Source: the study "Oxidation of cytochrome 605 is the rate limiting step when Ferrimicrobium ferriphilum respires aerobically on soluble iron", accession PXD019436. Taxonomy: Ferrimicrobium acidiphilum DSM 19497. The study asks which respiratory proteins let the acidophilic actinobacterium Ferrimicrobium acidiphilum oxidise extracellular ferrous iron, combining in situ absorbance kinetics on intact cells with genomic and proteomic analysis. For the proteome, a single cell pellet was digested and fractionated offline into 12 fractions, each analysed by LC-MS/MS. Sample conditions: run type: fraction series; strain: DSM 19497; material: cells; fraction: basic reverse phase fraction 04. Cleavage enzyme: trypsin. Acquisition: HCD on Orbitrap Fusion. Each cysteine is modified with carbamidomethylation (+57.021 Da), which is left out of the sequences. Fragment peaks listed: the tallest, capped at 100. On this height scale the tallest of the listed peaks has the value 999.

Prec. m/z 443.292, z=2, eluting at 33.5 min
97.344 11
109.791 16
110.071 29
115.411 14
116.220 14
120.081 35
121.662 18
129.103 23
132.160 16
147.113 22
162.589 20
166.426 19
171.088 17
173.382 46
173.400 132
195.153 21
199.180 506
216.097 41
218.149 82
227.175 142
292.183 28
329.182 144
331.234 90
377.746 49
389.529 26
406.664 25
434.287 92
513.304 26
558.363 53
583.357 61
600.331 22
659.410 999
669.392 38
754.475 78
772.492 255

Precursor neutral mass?
884.569 Da [(m/z − 1.00728) × 2].

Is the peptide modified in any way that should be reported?
No modifications to list.

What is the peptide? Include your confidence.
LLTNLLAK (confidence 0.99)

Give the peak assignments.
y6 = 659.41; a2 = 199.18; y7 = 772.49; int(LTN) = 329.18; b2 = 227.18; p-H2O²⁺ = 434.29; y3 = 331.23; y2 = 218.15; y7-H2O = 754.48; y5 = 558.36; y7-H2O²⁺ = 377.75; int(TN) = 216.10; y1-H2O = 129.10; y1 = 147.11

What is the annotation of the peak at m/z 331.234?
m/z 331.234 represents y3, namely the last 3 residues (LAK), charge 1+.

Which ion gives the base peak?
m/z 659.410 is due to y6, that is, the last 6 residues (TNLLAK), charge 1+.

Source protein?
ATP-dependent helicase/deoxyribonuclease subunit B (addB, A0A0D8FX27), residues 285 to 292.

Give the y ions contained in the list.
y1, y2, y3, y5, y6 and y7.